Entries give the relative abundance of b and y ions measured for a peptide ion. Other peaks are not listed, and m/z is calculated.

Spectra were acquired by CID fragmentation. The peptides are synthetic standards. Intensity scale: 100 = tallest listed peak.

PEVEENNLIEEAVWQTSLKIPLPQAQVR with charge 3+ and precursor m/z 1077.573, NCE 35
326.171 → 4 (b3)
349.701 → 1 (y6^2)
455.214 → 7 (b4)
473.283 → 2 (y4)
511.311 → 3 (y9^2)
575.359 → 3 (y10^2)
584.256 → 8 (b5)
601.342 → 2 (y5)
631.901 → 2 (y11^2)
675.417 → 4 (y12^2)
698.299 → 15 (b6)
725.941 → 5 (y13^2)
789.970 → 5 (y14^2)
811.478 → 5 (y7)
812.342 → 5 (b7)
883.010 → 14 (y15^2)
908.531 → 100 (y8)
925.426 → 13 (b8)
932.544 → 16 (y16^2)
968.062 → 18 (y17^2)
1021.615 → 33 (y9)
1032.584 → 22 (y18^2)
1038.510 → 9 (b9)
1097.105 → 49 (y19^2)
1149.710 → 17 (y10)
1153.647 → 55 (y20^2)
1162.094 → 12 (b20^2)
1167.553 → 6 (b10)
1210.189 → 27 (y21^2)
1262.794 → 9 (y11)
1267.163 → 46 (b22^2)
1296.595 → 9 (b11)
1315.689 → 9 (b23^2)
1324.232 → 40 (y23^2)
1349.826 → 6 (y12)
1367.633 → 8 (b12)
1379.719 → 14 (b24^2)
1388.753 → 30 (y24^2)
1415.237 → 4 (b25^2)
1450.874 → 7 (y13)
1453.275 → 16 (y25^2)
1466.701 → 12 (b13)
1479.266 → 9 (b26^2)
1502.809 → 42 (y26^2)
1578.933 → 2 (y14)
1652.780 → 4 (b14)
1765.012 → 2 (y15)
1780.839 → 2 (b15)

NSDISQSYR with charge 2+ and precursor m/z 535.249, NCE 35
175.119 → 5 (y1)
202.082 → 21 (b2)
317.109 → 24 (b3)
338.182 → 8 (y2)
425.214 → 22 (y3)
430.193 → 34 (b4)
434.712 → 2 (y7^2)
478.228 → 11 (y8^2)
517.225 → 16 (b5)
553.273 → 17 (y4)
640.305 → 100 (y5)
645.284 → 6 (b6)
732.316 → 4 (b7)
753.389 → 27 (y6)
868.416 → 38 (y7)
895.379 → 3 (b8)
955.448 → 5 (y8)

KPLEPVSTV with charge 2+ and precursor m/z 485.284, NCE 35
219.134 → 37 (y2)
226.155 → 6 (b2)
306.166 → 25 (y3)
332.705 → 1 (b6^2)
339.239 → 11 (b3)
376.221 → 1 (b7^2)
405.234 → 2 (y4)
426.745 → 59 (b8^2)
468.282 → 84 (b4)
502.287 → 75 (y5)
565.334 → 2 (b5)
631.330 → 10 (y6)
664.403 → 100 (b6)
744.414 → 4 (y7)
751.435 → 65 (b7)
852.483 → 93 (b8)

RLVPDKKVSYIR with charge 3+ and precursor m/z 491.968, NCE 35
175.119 → 4 (y1)
288.203 → 5 (y2)
369.261 → 9 (b3)
383.235 → 22 (y6^2)
419.269 → 17 (b7^2)
447.282 → 100 (y7^2)
451.266 → 4 (y3)
466.314 → 3 (b4)
468.803 → 14 (b8^2)
512.319 → 2 (b9^2)
538.298 → 18 (y4)
553.322 → 2 (y9^2)
581.341 → 77 (b5)
593.851 → 2 (b10^2)
602.856 → 1 (y10^2)
637.367 → 32 (y5)
650.393 → 5 (b11^2)
659.398 → 3 (y11^2)
709.436 → 17 (b6)
765.462 → 12 (y6)

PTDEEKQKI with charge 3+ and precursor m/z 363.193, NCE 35
132.102 → 8 (y1)
199.108 → 7 (b2)
258.679 → 9 (y4^2)
260.197 → 3 (y2)
314.135 → 100 (b3)
323.200 → 55 (y5^2)
388.255 → 22 (y3)
414.690 → 8 (b7^2)
443.177 → 43 (b4)
445.235 → 18 (y7^2)
478.738 → 36 (b8^2)
495.759 → 64 (y8^2)
516.350 → 4 (y4)
572.220 → 5 (b5)
645.393 → 1 (y5)
700.315 → 2 (b6)
828.373 → 1 (b7)

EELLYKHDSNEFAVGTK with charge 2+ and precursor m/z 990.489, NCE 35
305.182 → 6 (y3)
372.177 → 6 (b3)
404.250 → 8 (y4)
475.287 → 6 (y5)
485.261 → 5 (b4)
514.756 → 2 (b8^2)
558.272 → 2 (b9^2)
602.783 → 5 (y11^2)
622.356 → 11 (y6)
648.324 → 6 (b5)
666.831 → 5 (y12^2)
679.815 → 3 (b11^2)
748.362 → 17 (y13^2)
751.398 → 3 (y7)
753.349 → 3 (b12^2)
776.419 → 5 (b6)
788.868 → 5 (b13^2)
804.904 → 16 (y14^2)
838.402 → 8 (b14^2)
861.446 → 36 (y15^2)
865.441 → 3 (y8)
866.912 → 5 (b15^2)
913.478 → 5 (b7)
917.436 → 14 (b16^2)
925.968 → 14 (y16^2)
952.473 → 33 (y9)
1028.505 → 17 (b8)
1067.500 → 33 (y10)
1115.537 → 3 (b9)
1204.559 → 100 (y11)
1229.580 → 3 (b10)
1332.654 → 30 (y12)
1358.622 → 9 (b11)
1495.718 → 14 (y13)
1505.691 → 5 (b12)
1576.728 → 11 (b13)
1608.802 → 2 (y14)
1675.796 → 19 (b14)
1732.818 → 2 (b15)

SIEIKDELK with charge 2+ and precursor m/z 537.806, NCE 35
201.123 → 28 (b2)
260.197 → 59 (y2)
316.684 → 1 (y5^2)
330.166 → 30 (b3)
373.226 → 9 (y6^2)
389.239 → 16 (y3)
437.748 → 43 (y7^2)
443.250 → 14 (b4)
494.290 → 8 (y8^2)
504.266 → 30 (y4)
571.345 → 3 (b5)
632.361 → 42 (y5)
686.372 → 28 (b6)
745.445 → 60 (y6)
815.415 → 89 (b7)
874.488 → 100 (y7)
928.499 → 17 (b8)

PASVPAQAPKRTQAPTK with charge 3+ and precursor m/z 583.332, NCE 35
169.097 → 2 (b2)
256.129 → 4 (b3)
345.213 → 1 (y3)
355.198 → 5 (b4)
465.280 → 8 (y8^2)
513.806 → 2 (y9^2)
549.325 → 1 (y10^2)
613.354 → 2 (y11^2)
648.873 → 2 (y12^2)
697.399 → 100 (y13^2)
702.391 → 1 (b14^2)
746.933 → 7 (y14^2)
790.449 → 55 (y15^2)
801.458 → 3 (y7)
825.968 → 15 (y16^2)
1026.605 → 1 (y9)

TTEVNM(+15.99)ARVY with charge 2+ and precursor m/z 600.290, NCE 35
182.081 → 6 (y1)
203.103 → 8 (b2)
281.150 → 20 (y2)
332.145 → 13 (b3)
385.187 → 4 (y6^2)
431.214 → 13 (b4)
434.721 → 4 (y7^2)
437.251 → 23 (y3)
460.219 → 30 (b8^2)
499.242 → 20 (y8^2)
508.288 → 27 (y4)
509.753 → 100 (b9^2)
545.257 → 3 (b5)
549.766 → 6 (y9^2)
655.323 → 11 (y5)
692.292 → 7 (b6)
763.329 → 10 (b7)
769.366 → 51 (y6)
868.435 → 32 (y7)
919.430 → 37 (b8)
997.477 → 30 (y8)
1018.499 → 11 (b9)